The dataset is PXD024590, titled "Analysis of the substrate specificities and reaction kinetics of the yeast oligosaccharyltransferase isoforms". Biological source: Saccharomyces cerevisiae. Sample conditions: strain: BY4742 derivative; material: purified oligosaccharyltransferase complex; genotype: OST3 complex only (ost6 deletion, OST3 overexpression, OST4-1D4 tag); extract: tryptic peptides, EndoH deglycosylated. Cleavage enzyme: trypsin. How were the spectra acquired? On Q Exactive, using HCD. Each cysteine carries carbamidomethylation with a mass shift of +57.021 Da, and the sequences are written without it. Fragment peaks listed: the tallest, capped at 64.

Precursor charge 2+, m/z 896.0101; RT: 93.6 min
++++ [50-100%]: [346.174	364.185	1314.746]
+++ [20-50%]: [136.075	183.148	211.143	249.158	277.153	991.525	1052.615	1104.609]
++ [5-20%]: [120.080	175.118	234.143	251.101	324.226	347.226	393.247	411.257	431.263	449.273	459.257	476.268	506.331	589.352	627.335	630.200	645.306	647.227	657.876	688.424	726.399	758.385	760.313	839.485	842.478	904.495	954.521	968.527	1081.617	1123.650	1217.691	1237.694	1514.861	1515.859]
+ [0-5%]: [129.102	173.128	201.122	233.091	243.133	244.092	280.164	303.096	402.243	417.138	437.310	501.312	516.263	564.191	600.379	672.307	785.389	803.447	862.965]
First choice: IYSLPLISTDVLEISK [99%]
Modifications: none; Elemental formula: C83H139N17O26; Monoisotopic mass: 1790.0077 Da; Precursor error: -1.2 ppm; Intensity explained: 75%; Backbone bonds with an ion: 13 of 15; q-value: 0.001
Fragment matches:
b3-H2O	346.17
y12	1314.75
b3	364.19
b2	277.15
a2	249.16
y9	991.53
int(LP)	211.14
Y immonium	136.08
int(LP-CO)	183.15
y10	1104.61
int(LPL)	324.23
y12^2+	657.88
b4-H2O	459.26
y8	904.50
y2	234.14
y14 isotope	1515.86
y14	1514.86
y5	589.35
int(PLISTD)	627.34
y11	1217.69
int(YS)	251.10
y4	476.27
int(SLPL)	411.26
y6	688.42
y3	347.23
int(LPLI)	437.31
int(SL-CO)	173.13
y7	803.45
int(SL)	201.12
int(YS-H2O)	233.09
int(LE)	243.13
y1-H2O	129.10